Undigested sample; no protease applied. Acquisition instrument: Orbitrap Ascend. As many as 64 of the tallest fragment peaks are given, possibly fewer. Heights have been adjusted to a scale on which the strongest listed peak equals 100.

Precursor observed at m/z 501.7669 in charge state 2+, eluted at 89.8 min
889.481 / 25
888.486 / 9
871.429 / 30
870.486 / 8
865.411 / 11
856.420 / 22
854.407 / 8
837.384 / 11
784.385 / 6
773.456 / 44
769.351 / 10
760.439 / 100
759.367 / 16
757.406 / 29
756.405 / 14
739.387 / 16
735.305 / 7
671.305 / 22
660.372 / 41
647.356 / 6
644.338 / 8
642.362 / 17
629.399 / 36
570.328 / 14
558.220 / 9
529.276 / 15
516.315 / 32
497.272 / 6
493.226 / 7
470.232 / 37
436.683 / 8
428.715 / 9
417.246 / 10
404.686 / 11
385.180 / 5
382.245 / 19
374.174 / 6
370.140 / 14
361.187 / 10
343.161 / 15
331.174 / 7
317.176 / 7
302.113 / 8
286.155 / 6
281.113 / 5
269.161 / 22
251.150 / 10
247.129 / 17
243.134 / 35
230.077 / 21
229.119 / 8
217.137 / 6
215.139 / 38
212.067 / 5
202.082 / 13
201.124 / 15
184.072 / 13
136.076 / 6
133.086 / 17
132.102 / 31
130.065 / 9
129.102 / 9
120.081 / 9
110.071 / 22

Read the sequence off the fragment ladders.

From precursor m/z 501.7669 and charge 2+, the neutral mass comes to 1001.519 Da.

y series read C-terminus first; origin at water plus a proton (19.018):
y1 132.102: +113.084 = L/I
y2 247.129: +115.027 = D
y? 660.372: +413.243 = an open gap
y? 773.456: +113.084 = L/I
y? 888.486: +115.030 = D
Whole peptide (MH+) minus the last y ion: 114.04 = N

b ions: N-terminus first, starting mass one proton (1.007):
b2 230.077: +229.070 = a gap that may be D + N (this step gives no order)
b3 343.161: +113.084 = L/I
b5 570.328: +227.167 = a gap that may be K + V (this step gives no order)
b6 756.405: +186.077 = W
b7 871.429: +115.024 = D
From the last b ion to the whole peptide (MH+, less water): 113.09 = L/I

Together the steps give NDL<gap 227.167>WDL, with each open stretch written as its mass. Mass does not tell L from I, so L stands for either.

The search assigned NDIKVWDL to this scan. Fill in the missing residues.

- KV: calculated 227.163, observed 227.167
Whole peptide: calculated 1001.518 Da, measured 1001.519.

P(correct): 0.99
Explained peaks: 132.102 [y1+] | 202.082 [a2+] | 212.067 [b2-H2O+] | 229.119 [y2-H2O+] | 230.077 [b2+] | 247.129 [y2+] | 343.161 [b3+] | 529.276 [int. KVWD] | 570.328 [b5+] | 642.362 [y5-H2O+] | 660.372 [y5+] | 756.405 [b6+] | 773.456 [y6+] | 854.407 [b7-NH3+] | 871.429 [b7+] | 888.486 [y7+]
Probably mixed in: M(ox)PDFDLHL (2+), giving 269.161 [y2+] | 382.245 [y3+] | 497.272 [y4+] | 644.338 [y5+] | 735.305 [b6+] | 759.367 [y6+] | 856.420 [y7+]